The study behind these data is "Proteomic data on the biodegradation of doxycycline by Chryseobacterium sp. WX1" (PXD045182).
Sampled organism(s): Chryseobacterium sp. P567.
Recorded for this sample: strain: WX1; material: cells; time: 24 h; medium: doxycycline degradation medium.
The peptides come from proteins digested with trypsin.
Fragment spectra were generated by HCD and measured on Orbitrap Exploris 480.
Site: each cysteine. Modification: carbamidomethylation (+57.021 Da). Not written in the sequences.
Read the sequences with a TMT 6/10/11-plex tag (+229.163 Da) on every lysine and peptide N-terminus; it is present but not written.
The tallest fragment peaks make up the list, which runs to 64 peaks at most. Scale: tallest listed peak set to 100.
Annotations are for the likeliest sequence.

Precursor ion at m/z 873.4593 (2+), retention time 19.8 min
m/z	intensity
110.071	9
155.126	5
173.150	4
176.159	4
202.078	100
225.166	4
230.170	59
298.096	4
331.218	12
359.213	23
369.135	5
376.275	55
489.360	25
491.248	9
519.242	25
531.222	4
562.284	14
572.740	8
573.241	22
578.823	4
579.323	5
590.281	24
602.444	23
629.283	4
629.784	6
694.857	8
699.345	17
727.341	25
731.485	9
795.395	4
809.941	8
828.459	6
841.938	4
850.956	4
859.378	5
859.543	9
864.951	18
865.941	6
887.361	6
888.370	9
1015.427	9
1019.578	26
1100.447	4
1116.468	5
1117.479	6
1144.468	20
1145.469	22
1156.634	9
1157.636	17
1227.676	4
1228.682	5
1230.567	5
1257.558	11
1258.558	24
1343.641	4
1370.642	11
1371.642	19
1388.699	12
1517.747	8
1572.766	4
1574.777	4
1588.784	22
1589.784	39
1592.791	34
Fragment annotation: 376.28 [y1 +K], 489.36 [y2 +I], 602.44 [y3 +L], 731.49 [y4 +E], 859.54 [y5 +Q], 1019.58 [y6 +C], 1156.63 [y7 +H], 578.82 [y7(2+)], 1227.68 [y8 +A], 359.21 [b1 +E], 519.24 [b2 +C], 590.28 [b3 +A], 727.34 [b4 +H], 1015.43 [b6 +CQ], 1144.47 [b7 +E], 572.74 [b7(2+)], 1257.56 [b8 +L], 629.28 [b8(2+)], 1370.64 [b9 +I], 331.22 [a1], 491.25 [a2], 562.28 [a3], 699.35 [a4], 864.95 [precursor-NH3(2+)], 298.10 [int. HC], 369.14 [int. CAH], 531.22 [int. CQEL], 110.07 [imm. H], 230.17 [intact tag], 579.32 [y7(2+) 13C], 1145.47 [b7 13C], 1228.68 [y8 13C]
Suggested sequence: ECAHCQELIK, probability 99%
PTMs: only the fixed ones
Formula: C68[13C]8H126N18[15N]2O22S2
Theoretical neutral mass: 1744.9006 Da
Matched intensity: 55%
Bond coverage: 9 of 9
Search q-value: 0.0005
Precursor neutral mass: 1744.904 Da